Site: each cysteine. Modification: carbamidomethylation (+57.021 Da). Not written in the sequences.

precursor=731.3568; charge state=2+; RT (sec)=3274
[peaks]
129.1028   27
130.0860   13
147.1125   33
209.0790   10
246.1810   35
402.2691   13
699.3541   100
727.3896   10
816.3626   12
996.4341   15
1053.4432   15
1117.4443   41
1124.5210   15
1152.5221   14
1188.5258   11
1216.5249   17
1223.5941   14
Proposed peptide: RYSM(ox)YVEDGVVK
Certainty: 90%
Modified residues: oxidation on M4 | Formula: C64H100N16O21S | Intensity explained: 90% | Cleavages seen: 5 of 11 | Taxon: Chlamydomonas reinhardtii | Neutral mass: 1460.699 Da
Assignments:
y1-H2O 129.1028
y1-NH3 130.0860
y1 147.1125
y2 246.1810
y4 402.2691
prec-CH4SO 2+ 699.3541
y7-H2O 727.3896
b6 816.3626
b8-CH4SO 996.4341
b9 1117.4443
y10-H2O 1124.5210
b10-CH4SO 1152.5221
a10 1188.5258
b10 1216.5249

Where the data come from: The origin of the sample is Chlamydomonas reinhardtii. Sample conditions: material: soluble secretome of mating gametes; extract: SDS-PAGE gel slice, tryptic digest. Cleavage enzyme: trypsin. MS used: Orbitrap Fusion.